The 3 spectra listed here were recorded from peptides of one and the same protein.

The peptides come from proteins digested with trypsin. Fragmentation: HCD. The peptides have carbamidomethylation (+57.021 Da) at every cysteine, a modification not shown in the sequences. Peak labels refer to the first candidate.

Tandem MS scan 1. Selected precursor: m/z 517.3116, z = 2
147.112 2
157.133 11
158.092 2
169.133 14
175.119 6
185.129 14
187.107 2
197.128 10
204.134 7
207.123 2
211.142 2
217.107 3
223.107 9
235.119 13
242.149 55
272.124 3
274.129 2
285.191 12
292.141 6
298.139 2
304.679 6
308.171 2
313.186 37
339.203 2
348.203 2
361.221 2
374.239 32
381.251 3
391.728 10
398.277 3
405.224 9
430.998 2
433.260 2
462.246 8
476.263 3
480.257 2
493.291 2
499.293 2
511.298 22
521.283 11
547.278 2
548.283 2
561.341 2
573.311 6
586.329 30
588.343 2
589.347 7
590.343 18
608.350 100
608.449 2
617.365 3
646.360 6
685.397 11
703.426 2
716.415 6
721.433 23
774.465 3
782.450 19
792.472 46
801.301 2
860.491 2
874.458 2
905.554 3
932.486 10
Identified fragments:
* 147.112 = y1 +K
* 204.134 = y2 +G
* 374.239 = y4 +GL
* 511.298 = y5 +H
* 608.350 = y6 +P
* 304.679 = y6++
* 721.433 = y7 +L
* 361.221 = y7++
* 792.472 = y8 +A
* 905.554 = y9 +I
* 242.149 = b3 +GAI
* 313.186 = b4 +A
* 187.107 = y2-NH3
* 285.191 = a4
* 157.133 = int(AI-CO)
* 185.129 = int(AI)
* 207.123 = int(PH-CO)
* 211.142 = int(LP)
* 235.119 = int(PH)
* 292.141 = int(PHG)
* 308.171 = int(HGL)
* 348.203 = int(LPH)
* 405.224 = int(LPHG)
* 462.246 = int(PHGLG)
Proposed sequence: GAIALPHGLGK
Match probability: 99%

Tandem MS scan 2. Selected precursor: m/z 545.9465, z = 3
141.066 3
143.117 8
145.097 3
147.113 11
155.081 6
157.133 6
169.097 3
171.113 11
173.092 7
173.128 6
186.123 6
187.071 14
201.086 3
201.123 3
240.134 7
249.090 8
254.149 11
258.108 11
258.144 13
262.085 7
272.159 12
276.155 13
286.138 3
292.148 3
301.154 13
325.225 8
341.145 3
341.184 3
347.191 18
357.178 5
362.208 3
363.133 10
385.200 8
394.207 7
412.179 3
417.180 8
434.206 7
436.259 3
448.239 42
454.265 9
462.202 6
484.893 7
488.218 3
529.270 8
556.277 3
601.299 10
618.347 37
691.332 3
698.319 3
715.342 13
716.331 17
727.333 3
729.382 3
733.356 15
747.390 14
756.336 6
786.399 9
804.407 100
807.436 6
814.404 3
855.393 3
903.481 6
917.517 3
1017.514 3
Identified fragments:
* 147.113 = y1 +K
* 276.155 = y2 +E
* 347.191 = y3 +A
* 448.239 = y4 +T
* 618.347 = y6 +AV
* 747.390 = y7 +E
* 804.407 = y8 +G
* 903.481 = y9 +V
* 1017.514 = y10 +N
* 171.113 = b2 +IG
* 272.159 = b3 +T
* 733.356 = b7
* 258.144 = y2-H2O
* 729.382 = y7-H2O
* 786.399 = y8-H2O
* 254.149 = b3-H2O
* 454.265 = b5-H2O
* 601.299 = b6-H2O
* 715.342 = b7-H2O
* 716.331 = b7-NH3
* 814.404 = b8-H2O
* 143.117 = a2
* 145.097 = int(TA-CO)
* 155.081 = int(TA-H2O)
* 173.092 = int(TA)
* 173.128 = int(TV-CO)
* 187.071 = int(GE)
* 201.086 = int(EA)
* 201.123 = int(TV)
* 249.090 = int(TM[Oxidation])
* 258.108 = int(GEA)
* 262.085 = int(M[Oxidation]N)
* 286.138 = int(VGE)
* 357.178 = int(VGEA)
* 363.133 = int(TM[Oxidation]N)
* 462.202 = int(VTM[Oxidation]N)
Proposed sequence: IGTVTM[Oxidation]NVGEAVTAEK
Match probability: 99%

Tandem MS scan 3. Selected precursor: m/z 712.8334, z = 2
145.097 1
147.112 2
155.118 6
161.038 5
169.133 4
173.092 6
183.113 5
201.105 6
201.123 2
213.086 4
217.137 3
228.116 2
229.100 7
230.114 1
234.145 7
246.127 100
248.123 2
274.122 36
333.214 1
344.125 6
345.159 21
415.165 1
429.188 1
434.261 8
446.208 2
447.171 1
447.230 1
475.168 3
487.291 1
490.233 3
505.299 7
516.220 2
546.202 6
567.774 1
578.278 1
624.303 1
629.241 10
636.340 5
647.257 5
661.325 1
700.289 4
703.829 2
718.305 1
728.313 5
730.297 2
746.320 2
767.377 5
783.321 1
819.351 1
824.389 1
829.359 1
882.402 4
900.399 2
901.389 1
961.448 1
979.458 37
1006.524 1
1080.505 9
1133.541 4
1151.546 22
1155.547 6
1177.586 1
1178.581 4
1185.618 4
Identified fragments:
* 147.112 = y1 +K
* 234.145 = y2 +S
* 333.214 = y3 +V
* 434.261 = y4 +T
* 505.299 = y5 +A
* 636.340 = y6 +M
* 767.377 = y7 +M
* 882.402 = y8 +D
* 979.458 = y9 +P
* 490.233 = y9++
* 1080.505 = y10 +T
* 1151.546 = y11 +A
* 274.122 = b2 +CI
* 345.159 = b3 +A
* 446.208 = b4 +T
* 487.291 = y5-H2O
* 961.448 = y9-H2O
* 1133.541 = y11-H2O
* 624.303 = y12-NH3++
* 246.127 = a2
* 703.829 = precursor-H2O++
* 145.097 = int(AT-CO)
* 173.092 = int(AT)
* 183.113 = int(TV-H2O)
* 201.123 = int(TV)
* 213.086 = int(PD)
* 344.125 = int(PDM)
* 475.168 = int(PDMM)
* 546.202 = int(PDMMA)
* 647.257 = int(PDMMAT)
Proposed sequence: CIATPDMMATVSK
Match probability: 99%

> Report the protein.
Large ribosomal subunit protein uL1 (rplA, Q6MJ04, Bdellovibrio bacteriovorus).

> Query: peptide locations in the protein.
GAIALPHGLGK (59-69), CIATPDMMATVSK (112-124), IGTVTMNVGEAVTAEK (140-155).

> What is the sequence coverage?
covered=40; length=234 residues; coverage=17%